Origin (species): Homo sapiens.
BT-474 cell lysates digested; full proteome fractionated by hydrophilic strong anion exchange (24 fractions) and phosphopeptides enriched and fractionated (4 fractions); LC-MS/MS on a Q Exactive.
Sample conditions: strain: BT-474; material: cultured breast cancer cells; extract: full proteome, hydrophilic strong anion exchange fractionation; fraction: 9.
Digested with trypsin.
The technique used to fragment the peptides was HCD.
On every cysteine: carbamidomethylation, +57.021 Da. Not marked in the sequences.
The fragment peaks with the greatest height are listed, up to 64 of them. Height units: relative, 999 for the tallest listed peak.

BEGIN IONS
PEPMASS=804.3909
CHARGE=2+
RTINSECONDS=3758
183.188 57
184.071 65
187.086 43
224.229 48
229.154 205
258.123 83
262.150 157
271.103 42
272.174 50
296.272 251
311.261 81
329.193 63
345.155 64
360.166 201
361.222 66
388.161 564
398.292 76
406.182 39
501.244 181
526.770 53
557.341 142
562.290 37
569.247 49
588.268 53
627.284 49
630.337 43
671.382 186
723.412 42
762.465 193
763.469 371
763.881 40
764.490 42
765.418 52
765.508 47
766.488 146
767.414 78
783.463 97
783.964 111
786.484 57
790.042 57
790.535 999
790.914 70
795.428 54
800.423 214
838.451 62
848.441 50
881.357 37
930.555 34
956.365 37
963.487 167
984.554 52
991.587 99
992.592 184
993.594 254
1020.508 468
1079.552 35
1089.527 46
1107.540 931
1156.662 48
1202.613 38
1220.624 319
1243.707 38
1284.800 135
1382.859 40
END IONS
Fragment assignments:
262.15 → y2 +SR
361.22 → y3 +V
557.34 → y5 +PV
671.38 → y6 +N
800.42 → y7 +E
963.49 → y8 +Y
1020.51 → y9 +G
1107.54 → y10 +S
1220.62 → y11 +L
388.16 → b3 +[+43.0058]-SAW
501.24 → b4 +L
1089.53 → y10-H2O
1202.61 → y11-H2O
184.07 → b2-H2O
627.28 → b6-H2O
360.17 → a3
258.12 → int AW
Top hit: [+43.0058]-SAWLSGYENPVVSR
Match confidence: near certain, 99%
Alternative assignments: n/a
Elemental formula: C71H106N20O23; Error: -4.2 ppm; Bonds covered: 9 of 13; Taxon: Homo sapiens; Measured neutral mass: 1606.767 Da